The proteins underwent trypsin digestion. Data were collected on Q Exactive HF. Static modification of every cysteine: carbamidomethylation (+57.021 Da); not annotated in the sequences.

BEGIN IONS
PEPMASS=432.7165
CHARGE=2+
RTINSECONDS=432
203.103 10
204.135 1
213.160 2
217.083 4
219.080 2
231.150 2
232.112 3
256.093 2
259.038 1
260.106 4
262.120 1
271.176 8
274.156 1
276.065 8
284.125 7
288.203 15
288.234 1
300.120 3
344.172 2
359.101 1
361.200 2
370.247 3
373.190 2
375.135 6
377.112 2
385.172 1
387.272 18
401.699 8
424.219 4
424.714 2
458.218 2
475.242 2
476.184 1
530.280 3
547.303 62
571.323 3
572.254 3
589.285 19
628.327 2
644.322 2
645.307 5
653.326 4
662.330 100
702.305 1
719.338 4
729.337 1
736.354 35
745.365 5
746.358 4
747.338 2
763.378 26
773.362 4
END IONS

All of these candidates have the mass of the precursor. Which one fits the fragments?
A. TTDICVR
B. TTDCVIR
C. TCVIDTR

Answer: B
Matched b and y ions stand at 5 for A, 7 for B and 1 for C.

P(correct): 0.99
Marked peaks: 203.103 -> b2, 213.160 -> int(VI), 217.083 -> int(TD), 232.112 -> int(CV-CO), 260.106 -> int(CV), 271.176 -> y2-NH3, 274.156 -> y4^2, 276.065 -> int(DC), 288.203 -> y2, 300.120 -> b3-H2O, 359.101 -> int(TDC-H2O), 370.247 -> y3-NH3, 373.190 -> y6-H2O^2, 375.135 -> int(DCV), 377.112 -> int(TDC), 387.272 -> y3, 476.184 -> int(TDCV), 530.280 -> y4-NH3, 547.303 -> y4, 644.322 -> y5-H2O, 645.307 -> y5-NH3, 662.330 -> y5, 745.365 -> y6-H2O, 746.358 -> y6-NH3, 763.378 -> y6